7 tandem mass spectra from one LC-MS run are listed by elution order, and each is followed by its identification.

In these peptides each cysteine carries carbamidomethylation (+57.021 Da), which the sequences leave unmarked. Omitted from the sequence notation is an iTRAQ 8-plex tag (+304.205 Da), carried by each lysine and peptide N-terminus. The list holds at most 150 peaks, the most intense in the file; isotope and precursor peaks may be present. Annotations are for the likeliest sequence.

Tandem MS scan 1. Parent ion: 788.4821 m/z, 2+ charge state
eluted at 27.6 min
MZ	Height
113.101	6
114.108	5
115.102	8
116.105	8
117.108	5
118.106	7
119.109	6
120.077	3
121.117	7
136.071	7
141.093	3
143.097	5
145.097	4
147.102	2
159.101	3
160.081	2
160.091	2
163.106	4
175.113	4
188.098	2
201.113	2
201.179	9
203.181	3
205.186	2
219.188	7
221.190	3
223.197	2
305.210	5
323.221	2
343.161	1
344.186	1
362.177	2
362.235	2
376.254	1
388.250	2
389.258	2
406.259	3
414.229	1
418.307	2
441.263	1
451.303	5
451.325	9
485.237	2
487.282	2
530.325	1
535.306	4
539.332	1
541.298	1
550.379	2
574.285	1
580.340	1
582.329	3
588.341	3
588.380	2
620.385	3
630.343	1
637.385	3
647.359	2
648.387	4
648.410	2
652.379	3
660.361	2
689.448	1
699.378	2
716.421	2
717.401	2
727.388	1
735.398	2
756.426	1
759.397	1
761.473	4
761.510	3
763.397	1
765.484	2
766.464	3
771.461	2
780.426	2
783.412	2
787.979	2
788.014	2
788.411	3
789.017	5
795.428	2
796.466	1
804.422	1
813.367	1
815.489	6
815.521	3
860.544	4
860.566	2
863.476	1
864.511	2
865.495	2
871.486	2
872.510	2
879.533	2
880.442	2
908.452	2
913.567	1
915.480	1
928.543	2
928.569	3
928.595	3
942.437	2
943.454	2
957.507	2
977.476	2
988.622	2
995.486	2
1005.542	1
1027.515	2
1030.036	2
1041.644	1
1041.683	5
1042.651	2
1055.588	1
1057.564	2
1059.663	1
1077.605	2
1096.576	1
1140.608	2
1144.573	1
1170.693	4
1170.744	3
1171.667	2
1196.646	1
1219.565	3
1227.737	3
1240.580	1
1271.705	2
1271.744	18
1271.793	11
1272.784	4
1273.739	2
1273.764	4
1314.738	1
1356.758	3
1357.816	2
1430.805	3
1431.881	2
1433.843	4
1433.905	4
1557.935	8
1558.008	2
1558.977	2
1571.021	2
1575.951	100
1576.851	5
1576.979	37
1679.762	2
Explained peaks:
588.341: y5
716.421: y6
815.489: y7
928.569: y8
1041.644: y9
1170.693: y10
406.259: b1
535.306: b2
648.387: b3
761.473: b4
860.544: b5
988.622: b6
699.378: y6-NH3
620.385: a3
1575.951: p
113.101: reporter
114.108: reporter
115.102: reporter
116.105: reporter
117.108: reporter
118.106: reporter
119.109: reporter
121.117: reporter
1042.651: y9 iso1
Peptide candidates:
1. TELLVQAQLTR	fairly high, 90%
Bond coverage: 6 of 10
Order taken from the database: A7-R11

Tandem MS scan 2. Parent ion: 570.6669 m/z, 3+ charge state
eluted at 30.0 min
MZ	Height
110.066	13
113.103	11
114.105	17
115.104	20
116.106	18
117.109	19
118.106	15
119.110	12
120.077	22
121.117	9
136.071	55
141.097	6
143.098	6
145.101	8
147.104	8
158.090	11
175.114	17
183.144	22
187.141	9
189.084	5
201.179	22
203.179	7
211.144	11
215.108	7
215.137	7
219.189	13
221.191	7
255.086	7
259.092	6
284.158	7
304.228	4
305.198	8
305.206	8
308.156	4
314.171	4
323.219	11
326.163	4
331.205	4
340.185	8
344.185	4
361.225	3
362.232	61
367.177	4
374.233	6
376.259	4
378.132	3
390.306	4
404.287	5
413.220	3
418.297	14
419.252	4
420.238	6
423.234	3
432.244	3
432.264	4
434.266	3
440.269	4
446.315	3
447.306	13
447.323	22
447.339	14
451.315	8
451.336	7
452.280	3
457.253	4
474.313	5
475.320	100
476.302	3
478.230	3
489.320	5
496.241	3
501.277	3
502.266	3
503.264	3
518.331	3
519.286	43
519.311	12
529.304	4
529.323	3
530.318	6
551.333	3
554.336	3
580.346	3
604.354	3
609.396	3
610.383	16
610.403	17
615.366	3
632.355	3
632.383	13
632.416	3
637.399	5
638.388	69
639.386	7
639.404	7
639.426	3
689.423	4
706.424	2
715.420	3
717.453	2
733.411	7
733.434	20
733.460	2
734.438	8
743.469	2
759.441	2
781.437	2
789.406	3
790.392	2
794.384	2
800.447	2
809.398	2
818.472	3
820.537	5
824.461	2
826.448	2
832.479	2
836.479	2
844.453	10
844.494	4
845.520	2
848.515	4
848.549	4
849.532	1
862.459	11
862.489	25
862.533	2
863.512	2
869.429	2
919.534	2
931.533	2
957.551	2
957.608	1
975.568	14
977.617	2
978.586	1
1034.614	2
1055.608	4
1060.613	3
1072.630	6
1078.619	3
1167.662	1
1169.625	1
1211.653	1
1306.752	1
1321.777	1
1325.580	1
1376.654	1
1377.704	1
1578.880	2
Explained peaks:
331.205: y3
432.264: y4
519.286: y5
632.383: y6
733.411: y7
862.459: y8
362.232: b1
475.320: b2
638.388: b3
848.515: b5
1078.619: b7
158.090: y1-NH3
501.277: y5-H2O
502.266: y5-NH3
715.420: y7-H2O
844.453: y8-H2O
957.551: y9-H2O
1060.613: b7-H2O
447.323: a2
610.383: a3
340.185: PIE internal
113.103: reporter
114.105: reporter
115.104: reporter
116.106: reporter
117.109: reporter
118.106: reporter
119.110: reporter
121.117: reporter
639.386: b3 iso1
Peptide candidates:
1. GLYPIETISTVGR	high, 99%
Bond coverage: 9 of 12
Order taken from the database: P4-I5, V11-R13

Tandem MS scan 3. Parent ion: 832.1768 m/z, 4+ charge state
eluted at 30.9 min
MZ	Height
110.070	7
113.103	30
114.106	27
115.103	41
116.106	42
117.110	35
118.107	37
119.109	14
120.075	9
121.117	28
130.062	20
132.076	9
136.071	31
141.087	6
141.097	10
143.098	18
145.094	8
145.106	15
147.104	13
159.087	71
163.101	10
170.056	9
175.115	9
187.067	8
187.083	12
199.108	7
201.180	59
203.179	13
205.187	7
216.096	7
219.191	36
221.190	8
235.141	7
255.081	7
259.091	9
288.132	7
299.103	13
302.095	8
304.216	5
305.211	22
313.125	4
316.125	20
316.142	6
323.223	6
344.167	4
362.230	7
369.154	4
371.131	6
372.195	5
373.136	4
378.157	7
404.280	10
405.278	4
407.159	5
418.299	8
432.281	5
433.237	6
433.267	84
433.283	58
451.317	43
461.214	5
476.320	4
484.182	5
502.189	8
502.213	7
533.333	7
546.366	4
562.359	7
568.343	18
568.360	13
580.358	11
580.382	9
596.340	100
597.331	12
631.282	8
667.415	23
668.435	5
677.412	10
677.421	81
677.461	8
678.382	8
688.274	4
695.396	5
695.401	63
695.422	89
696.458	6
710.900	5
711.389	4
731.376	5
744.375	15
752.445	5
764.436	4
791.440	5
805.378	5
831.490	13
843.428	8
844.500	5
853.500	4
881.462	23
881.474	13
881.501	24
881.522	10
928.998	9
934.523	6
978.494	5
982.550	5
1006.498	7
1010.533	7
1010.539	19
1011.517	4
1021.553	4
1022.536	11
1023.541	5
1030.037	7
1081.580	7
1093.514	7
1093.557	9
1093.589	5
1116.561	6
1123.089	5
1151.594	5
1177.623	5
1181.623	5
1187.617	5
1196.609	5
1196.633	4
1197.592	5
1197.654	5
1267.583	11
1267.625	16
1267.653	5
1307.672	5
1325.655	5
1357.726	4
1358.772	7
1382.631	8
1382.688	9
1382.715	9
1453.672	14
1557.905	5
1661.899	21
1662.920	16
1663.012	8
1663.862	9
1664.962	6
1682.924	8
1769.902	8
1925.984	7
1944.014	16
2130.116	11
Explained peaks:
451.317: y1
580.358: y2
677.412: y3
1022.536: y6
1307.672: y8
1769.902: y12
928.998: y13^2+
1944.014: y14
433.267: b1
596.340: b2
695.401: b3
881.474: b4
1010.533: b5
1081.580: b6
1196.609: b7
1267.625: b8
1382.631: b9
1267.583: b19^2+
562.359: y2-H2O
1925.984: y14-H2O
678.382: b3-NH3
405.278: a1
568.343: a2
667.415: a3
302.095: DAD internal
373.136: ADAD internal
502.189: WEAD internal
305.211: whole tag
113.103: reporter
114.106: reporter
115.103: reporter
116.106: reporter
117.110: reporter
118.107: reporter
119.109: reporter
121.117: reporter
1023.541: y6 iso1
Peptide candidates:
1. QYVWEADADSSSYVIREETDPEK	high, 99%
Bond coverage: 17 of 22
Order taken from the database: S12-I15, R16-E17, E18-T19

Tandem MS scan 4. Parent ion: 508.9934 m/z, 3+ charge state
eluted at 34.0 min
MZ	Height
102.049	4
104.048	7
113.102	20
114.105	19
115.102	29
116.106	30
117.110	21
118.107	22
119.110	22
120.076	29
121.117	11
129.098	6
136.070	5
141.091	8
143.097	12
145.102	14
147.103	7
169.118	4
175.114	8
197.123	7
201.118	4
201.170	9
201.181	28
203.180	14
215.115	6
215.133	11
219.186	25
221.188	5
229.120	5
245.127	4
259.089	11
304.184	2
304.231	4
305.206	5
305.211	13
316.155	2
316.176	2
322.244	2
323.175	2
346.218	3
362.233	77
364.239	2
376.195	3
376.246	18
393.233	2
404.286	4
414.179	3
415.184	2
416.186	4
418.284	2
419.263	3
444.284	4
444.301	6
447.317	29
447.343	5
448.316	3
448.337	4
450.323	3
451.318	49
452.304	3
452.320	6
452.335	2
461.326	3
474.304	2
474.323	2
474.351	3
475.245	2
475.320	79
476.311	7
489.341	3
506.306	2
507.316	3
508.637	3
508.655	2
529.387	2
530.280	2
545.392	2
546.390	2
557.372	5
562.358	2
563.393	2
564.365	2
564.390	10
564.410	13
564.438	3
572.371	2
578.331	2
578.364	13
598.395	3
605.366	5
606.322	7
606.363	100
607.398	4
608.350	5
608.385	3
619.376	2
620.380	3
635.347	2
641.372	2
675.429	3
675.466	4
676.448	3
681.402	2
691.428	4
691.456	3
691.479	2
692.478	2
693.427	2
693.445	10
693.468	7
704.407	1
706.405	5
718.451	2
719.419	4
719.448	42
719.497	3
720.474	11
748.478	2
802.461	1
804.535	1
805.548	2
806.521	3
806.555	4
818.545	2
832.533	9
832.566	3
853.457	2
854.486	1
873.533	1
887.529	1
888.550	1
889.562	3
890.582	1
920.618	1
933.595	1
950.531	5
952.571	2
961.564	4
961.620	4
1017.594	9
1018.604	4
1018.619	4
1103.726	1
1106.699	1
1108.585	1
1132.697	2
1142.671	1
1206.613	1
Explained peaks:
451.318: y1
564.410: y2
693.445: y3
806.521: y4
362.233: b1
475.320: b2
606.363: b3
719.448: b4
832.533: b5
961.564: b6
546.390: y2-H2O
675.429: y3-H2O
447.317: a2
578.364: a3
804.535: a5
305.211: whole tag
113.102: reporter
114.105: reporter
115.102: reporter
116.106: reporter
117.110: reporter
118.107: reporter
119.110: reporter
121.117: reporter
452.320: y1 iso1
Peptide candidates:
1. GIMLIELK	high, 99%
Bond coverage: 7 of 7
Order taken from the database: none
Probably co-isolated: RIPFAELFAR [z=3] - y4 506.306, y5 635.347, y7 853.457, b5 889.562, b6 1018.604

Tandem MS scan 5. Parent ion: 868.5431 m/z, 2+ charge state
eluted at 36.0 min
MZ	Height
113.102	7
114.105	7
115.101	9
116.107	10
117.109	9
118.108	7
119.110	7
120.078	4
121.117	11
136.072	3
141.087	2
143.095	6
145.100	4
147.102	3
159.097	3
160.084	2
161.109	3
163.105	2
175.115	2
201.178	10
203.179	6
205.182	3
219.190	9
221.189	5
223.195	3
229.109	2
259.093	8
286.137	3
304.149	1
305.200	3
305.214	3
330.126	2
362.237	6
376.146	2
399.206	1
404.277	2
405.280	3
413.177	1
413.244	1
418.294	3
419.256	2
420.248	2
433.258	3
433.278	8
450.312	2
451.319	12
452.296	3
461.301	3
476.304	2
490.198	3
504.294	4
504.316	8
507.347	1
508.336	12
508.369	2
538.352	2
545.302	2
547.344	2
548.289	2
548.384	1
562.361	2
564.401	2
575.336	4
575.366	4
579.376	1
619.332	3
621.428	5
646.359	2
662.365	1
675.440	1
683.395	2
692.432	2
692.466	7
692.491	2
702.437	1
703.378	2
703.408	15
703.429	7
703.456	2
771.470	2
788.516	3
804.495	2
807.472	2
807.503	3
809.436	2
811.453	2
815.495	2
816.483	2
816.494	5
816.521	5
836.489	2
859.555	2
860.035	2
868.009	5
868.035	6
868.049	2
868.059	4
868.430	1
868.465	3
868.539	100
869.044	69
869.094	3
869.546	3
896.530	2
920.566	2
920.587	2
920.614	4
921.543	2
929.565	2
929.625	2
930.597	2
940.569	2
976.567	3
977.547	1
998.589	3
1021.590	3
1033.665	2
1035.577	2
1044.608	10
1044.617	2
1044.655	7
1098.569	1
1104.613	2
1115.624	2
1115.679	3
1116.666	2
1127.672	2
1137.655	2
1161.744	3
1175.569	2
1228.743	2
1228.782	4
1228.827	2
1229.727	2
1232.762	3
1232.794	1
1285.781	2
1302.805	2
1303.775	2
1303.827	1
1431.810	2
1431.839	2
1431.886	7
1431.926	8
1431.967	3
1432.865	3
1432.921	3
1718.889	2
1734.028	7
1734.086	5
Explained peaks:
451.319: y1
508.336: y2
621.428: y3
692.466: y4
807.503: y5
920.566: y6
1033.665: y7
1161.744: y8
1232.762: y9
1303.775: y10
362.237: b1
433.278: b2
504.316: b3
575.336: b4
703.408: b5
816.494: b6
929.565: b7
1044.608: b8
1115.624: b9
1228.743: b10
675.440: y4-NH3
1285.781: y10-H2O
405.280: a2
860.035: p-NH3^2+
868.539: p^2+
413.244: ILDA internal
305.214: whole tag
113.102: reporter
114.105: reporter
115.101: reporter
116.107: reporter
117.109: reporter
118.108: reporter
119.110: reporter
121.117: reporter
869.044: p^2+ iso1
869.546: p^2+ iso2
Peptide candidates:
1. GAAAQILDAIGK	high, 99%
Bond coverage: 11 of 11
Order taken from the database: none

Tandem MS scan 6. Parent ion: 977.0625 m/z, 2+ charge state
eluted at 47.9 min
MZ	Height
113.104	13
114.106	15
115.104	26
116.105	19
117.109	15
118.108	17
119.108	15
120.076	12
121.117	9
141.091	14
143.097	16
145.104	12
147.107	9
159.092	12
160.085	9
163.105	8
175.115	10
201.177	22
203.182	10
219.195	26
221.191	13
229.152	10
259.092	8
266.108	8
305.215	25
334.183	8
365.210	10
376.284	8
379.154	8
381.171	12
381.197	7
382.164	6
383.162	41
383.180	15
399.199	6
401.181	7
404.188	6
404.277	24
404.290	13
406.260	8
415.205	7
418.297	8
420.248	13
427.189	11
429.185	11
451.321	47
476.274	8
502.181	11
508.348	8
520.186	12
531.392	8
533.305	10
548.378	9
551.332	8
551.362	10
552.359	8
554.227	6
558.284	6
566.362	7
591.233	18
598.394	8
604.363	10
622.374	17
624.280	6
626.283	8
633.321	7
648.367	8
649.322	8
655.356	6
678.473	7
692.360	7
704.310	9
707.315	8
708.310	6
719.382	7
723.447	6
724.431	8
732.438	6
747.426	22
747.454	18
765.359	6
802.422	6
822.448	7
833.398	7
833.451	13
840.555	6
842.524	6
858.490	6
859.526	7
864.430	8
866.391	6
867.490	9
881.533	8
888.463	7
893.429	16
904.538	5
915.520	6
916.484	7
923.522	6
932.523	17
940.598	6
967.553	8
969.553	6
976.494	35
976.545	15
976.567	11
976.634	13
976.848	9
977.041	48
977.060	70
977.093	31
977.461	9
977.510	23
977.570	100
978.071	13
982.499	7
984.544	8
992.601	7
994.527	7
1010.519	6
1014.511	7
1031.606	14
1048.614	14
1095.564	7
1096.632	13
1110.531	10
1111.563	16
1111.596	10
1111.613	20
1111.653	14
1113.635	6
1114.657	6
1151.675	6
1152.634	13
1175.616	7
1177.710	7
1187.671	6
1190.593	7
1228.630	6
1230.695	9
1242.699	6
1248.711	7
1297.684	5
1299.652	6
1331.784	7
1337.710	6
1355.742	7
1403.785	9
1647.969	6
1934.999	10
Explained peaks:
451.321: y1
598.394: y2
969.553: y5
404.277: b1
622.374: b3
723.447: b4
984.544: b6
1355.742: b9
476.274: y5-H2O^2+
533.305: y6-H2O^2+
1095.564: b7-H2O
1337.710: b9-H2O
376.284: a1
305.215: whole tag
113.104: reporter
114.106: reporter
115.104: reporter
116.105: reporter
117.109: reporter
118.108: reporter
119.108: reporter
121.117: reporter
Peptide candidates:
1. VFATFNEELFK	fairly high, 90%
Bond coverage: 6 of 10
Order taken from the database: F2-A3, F5-N6, E7-L9

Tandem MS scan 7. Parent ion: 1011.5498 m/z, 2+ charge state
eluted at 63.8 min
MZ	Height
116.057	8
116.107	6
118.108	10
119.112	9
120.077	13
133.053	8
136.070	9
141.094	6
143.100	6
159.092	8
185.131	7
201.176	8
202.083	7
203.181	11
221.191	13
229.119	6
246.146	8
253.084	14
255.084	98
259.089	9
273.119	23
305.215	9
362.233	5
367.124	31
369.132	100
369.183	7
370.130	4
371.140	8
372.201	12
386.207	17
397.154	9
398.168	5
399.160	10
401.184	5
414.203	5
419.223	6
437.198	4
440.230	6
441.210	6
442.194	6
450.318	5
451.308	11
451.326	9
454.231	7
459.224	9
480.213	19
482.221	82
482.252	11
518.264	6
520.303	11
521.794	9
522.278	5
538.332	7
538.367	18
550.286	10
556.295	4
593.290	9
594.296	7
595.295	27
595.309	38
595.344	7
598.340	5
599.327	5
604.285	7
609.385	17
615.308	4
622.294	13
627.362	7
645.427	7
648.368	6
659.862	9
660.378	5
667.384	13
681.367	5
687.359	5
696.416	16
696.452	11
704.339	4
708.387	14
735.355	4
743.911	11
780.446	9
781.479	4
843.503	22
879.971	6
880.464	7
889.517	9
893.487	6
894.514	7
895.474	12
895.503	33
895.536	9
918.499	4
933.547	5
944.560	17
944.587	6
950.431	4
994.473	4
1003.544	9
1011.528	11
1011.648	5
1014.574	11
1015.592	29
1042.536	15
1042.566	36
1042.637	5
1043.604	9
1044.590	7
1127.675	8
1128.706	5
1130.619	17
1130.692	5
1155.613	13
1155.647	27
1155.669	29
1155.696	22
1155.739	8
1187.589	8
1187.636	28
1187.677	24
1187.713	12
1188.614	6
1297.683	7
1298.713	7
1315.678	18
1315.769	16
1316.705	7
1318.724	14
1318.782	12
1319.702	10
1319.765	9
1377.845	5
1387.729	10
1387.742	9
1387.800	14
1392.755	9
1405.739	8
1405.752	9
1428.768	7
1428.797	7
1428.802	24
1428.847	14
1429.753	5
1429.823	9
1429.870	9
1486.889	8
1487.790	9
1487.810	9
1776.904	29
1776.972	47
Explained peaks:
246.146: y2
518.264: y5
362.233: b1
520.303: b3
667.384: b4
780.446: b5
895.474: b6
1042.566: b7
1155.647: b8
1318.724: b9
1405.739: b10
1776.904: b14
229.119: y2-NH3
414.203: y4-NH3
599.327: y6-H2O
1387.729: b10-H2O
1011.528: p^2+
305.215: whole tag
116.107: reporter
118.108: reporter
119.112: reporter
Peptide candidates:
1. GTGFLDFIYSVSNALN	fairly high, 90%
Bond coverage: 11 of 15
Order taken from the database: T2-G3, S12-A14, L15-N16

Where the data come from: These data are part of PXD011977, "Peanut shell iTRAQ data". Species of origin: Arachis hypogaea. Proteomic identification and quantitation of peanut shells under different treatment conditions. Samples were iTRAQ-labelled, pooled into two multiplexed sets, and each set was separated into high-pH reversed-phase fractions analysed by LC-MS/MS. Sample details: run type: fraction series; material: shell; extract: high-pH reversed-phase peptide fraction; itraq channels: mixed treatment conditions. Protease used: trypsin. Acquisition instrument: TripleTOF 5600.